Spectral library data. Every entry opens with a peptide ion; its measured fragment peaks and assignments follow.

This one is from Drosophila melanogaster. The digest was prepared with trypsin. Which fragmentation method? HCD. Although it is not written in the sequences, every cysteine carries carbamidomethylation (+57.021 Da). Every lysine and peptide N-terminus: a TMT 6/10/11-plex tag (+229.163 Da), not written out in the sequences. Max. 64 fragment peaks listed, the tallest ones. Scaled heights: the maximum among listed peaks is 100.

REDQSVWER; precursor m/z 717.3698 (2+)
Masse 112.087 Int. 13 immonium R-NH3 / Masse 115.087 Int. 6 / Masse 116.071 Int. 10 / Masse 158.093 Int. 14 y1-NH3
Masse 159.092 Int. 55 immonium W / Masse 175.119 Int. 93 y1 / Masse 176.160 Int. 5 / Masse 230.170 Int. 16 intact tag
Masse 269.125 Int. 6 / Masse 287.135 Int. 7 y2-NH3 / Masse 304.162 Int. 9 y2 / Masse 315.675 Int. 17
Masse 316.130 Int. 11 internal WE / Masse 344.250 Int. 21 / Masse 386.272 Int. 13 b1 / Masse 409.224 Int. 9
Masse 423.221 Int. 16 b5 2+ / Masse 456.189 Int. 10 / Masse 458.757 Int. 22 / Masse 472.755 Int. 9 b6 2+
Masse 473.215 Int. 17 y3-NH3 / Masse 490.242 Int. 10 y3 / Masse 498.288 Int. 6 b2-NH3 / Masse 515.315 Int. 6 b2
Masse 551.797 Int. 5 / Masse 558.358 Int. 11 / Masse 565.796 Int. 8 b7 2+ / Masse 588.321 Int. 6
Masse 613.316 Int. 25 b3-NH3 / Masse 629.795 Int. 7 / Masse 630.346 Int. 37 b3 / Masse 631.301 Int. 5
Masse 676.341 Int. 7 y5 / Masse 687.356 Int. 27 / Masse 687.848 Int. 6 / Masse 696.362 Int. 8
Masse 699.855 Int. 9 / Masse 708.367 Int. 14 parent-H2O 2+ / Masse 708.859 Int. 100 parent-NH3 2+ / Masse 741.374 Int. 9 b4-NH3
Masse 786.388 Int. 7 y6-H2O / Masse 787.376 Int. 6 y6-NH3 / Masse 804.401 Int. 55 y6 / Masse 810.397 Int. 6
Masse 817.441 Int. 8 a5 / Masse 827.423 Int. 7 b5-H2O / Masse 828.408 Int. 23 b5-NH3 / Masse 845.433 Int. 13 b5
Masse 899.481 Int. 7 / Masse 916.508 Int. 27 a6 / Masse 919.427 Int. 11 y7 / Masse 927.478 Int. 18 b6-NH3
Masse 944.502 Int. 19 b6 / Masse 1030.461 Int. 5 y8-H2O / Masse 1048.471 Int. 19 y8 / Masse 1102.585 Int. 11 a7
Masse 1130.583 Int. 10 b7 / Masse 1216.574 Int. 5 / Masse 1231.630 Int. 23 / Masse 1258.586 Int. 12
Masse 1259.600 Int. 20 / Masse 1261.594 Int. 10 / Masse 1276.643 Int. 8 / Masse 1277.630 Int. 8
Assignment confidence: 99%

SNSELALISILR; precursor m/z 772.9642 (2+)
Masse 100.555 Int. 14 / Masse 104.022 Int. 14 / Masse 106.104 Int. 25 / Masse 106.106 Int. 27
Masse 107.900 Int. 15 / Masse 110.367 Int. 17 / Masse 120.723 Int. 17 / Masse 120.726 Int. 21
Masse 120.730 Int. 22 / Masse 121.344 Int. 14 / Masse 133.653 Int. 16 / Masse 134.884 Int. 14
Masse 138.586 Int. 19 / Masse 138.589 Int. 18 / Masse 139.407 Int. 16 / Masse 144.239 Int. 17
Masse 146.115 Int. 17 / Masse 146.623 Int. 14 / Masse 156.113 Int. 18 / Masse 160.727 Int. 20
Masse 160.731 Int. 14 / Masse 167.082 Int. 16 / Masse 167.505 Int. 15 / Masse 170.144 Int. 17
Masse 175.119 Int. 82 y1 / Masse 180.303 Int. 16 / Masse 184.092 Int. 17 / Masse 186.153 Int. 19
Masse 188.160 Int. 30 / Masse 188.632 Int. 16 / Masse 194.802 Int. 17 / Masse 199.181 Int. 20
Masse 224.489 Int. 16 / Masse 230.170 Int. 100 intact tag / Masse 259.816 Int. 16 / Masse 271.177 Int. 38 y2-NH3
Masse 293.810 Int. 15 / Masse 309.634 Int. 16 / Masse 331.125 Int. 18 internal NSE / Masse 352.761 Int. 15
Masse 382.624 Int. 17 / Masse 403.251 Int. 21 a2 / Masse 438.883 Int. 17 / Masse 488.319 Int. 21 y4
Masse 490.283 Int. 18 a3 / Masse 527.233 Int. 16 / Masse 590.657 Int. 17 / Masse 619.326 Int. 26 a4
Masse 647.321 Int. 72 b4 / Masse 760.405 Int. 47 b5 / Masse 820.651 Int. 21 / Masse 831.441 Int. 84 b6
Masse 944.527 Int. 39 b7 / Masse 996.414 Int. 21 / Masse 1027.593 Int. 19 / Masse 1280.000 Int. 19
Masse 1387.792 Int. 25
Assignment confidence: 99%